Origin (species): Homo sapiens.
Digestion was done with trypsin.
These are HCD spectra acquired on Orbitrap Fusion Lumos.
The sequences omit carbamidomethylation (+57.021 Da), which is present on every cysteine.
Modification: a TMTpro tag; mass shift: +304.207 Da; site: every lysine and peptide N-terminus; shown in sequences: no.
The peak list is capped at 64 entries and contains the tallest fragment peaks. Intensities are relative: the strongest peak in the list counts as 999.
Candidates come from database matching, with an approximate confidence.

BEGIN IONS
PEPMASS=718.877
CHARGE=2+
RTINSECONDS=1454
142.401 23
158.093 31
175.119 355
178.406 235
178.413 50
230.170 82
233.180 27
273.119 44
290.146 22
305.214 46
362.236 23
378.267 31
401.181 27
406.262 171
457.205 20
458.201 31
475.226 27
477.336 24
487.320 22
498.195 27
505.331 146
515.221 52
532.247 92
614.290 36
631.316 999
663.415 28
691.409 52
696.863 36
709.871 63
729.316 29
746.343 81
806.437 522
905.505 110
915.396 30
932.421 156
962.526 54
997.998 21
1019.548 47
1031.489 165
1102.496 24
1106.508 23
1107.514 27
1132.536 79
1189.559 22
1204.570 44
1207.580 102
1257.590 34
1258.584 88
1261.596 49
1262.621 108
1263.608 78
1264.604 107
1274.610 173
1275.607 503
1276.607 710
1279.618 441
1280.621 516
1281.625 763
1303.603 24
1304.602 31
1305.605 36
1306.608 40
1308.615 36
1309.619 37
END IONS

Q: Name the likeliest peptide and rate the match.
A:
1. TVWDVGGQDR: very strong

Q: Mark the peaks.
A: y1-17 = 158.09, y1 = 175.12, y2-17 = 273.12, y2 = 290.15, intact tag = 305.21, a1 = 378.27, y3-17 = 401.18, b1 = 406.26, y4-17 = 458.20, y4 = 475.23, a2 = 477.34, b2-18 = 487.32, b2 = 505.33, y5-17 = 515.22, y5 = 532.25, y6-17 = 614.29, y6 = 631.32, a3 = 663.42, b3 = 691.41, p-18^2 = 709.87, y7-17 = 729.32, y7 = 746.34, b4 = 806.44, b5 = 905.51, y8-17 = 915.40, y8 = 932.42, b6 = 962.53, b7 = 1019.55, y9 = 1031.49

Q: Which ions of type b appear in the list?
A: b1, b2, b3, b4, b5, b6 and b7.

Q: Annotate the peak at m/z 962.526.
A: m/z 962.526: b6, the first 6 residues (TVWDVG), charge 1+.

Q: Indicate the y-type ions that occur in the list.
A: y1, y2, y4, y5, y6, y7, y8 and y9.

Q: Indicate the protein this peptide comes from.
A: ADP-ribosylation factor 4 (ARF4, P18085), residues 64 to 73.